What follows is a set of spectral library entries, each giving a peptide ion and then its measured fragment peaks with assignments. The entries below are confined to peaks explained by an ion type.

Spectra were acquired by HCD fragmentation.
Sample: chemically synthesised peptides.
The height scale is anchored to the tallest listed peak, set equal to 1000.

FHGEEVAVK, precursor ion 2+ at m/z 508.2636
{120.080, 13} [imm(F)]; {129.103, 30} [y1-H2O+]; {130.086, 27} [y1-NH3+]; {147.113, 128} [y1+]; {246.179, 45} [y2+]; {257.140, 92} [a2+]; {285.134, 779} [b2+]; {317.217, 39} [y3+]; {342.156, 29} [b3+]; {416.290, 46} [y4+]
{434.730, 589} [y8++]; {471.199, 31} [b4+]; {499.260, 249} [p-H2O++]; {545.327, 33} [y5+]; {600.245, 49} [b5+]; {674.366, 44} [y6+]; {699.312, 41} [b6+]; {731.393, 1000} [y7+]; {770.346, 78} [b7+]; {869.412, 161} [b8+]
Confidence: confident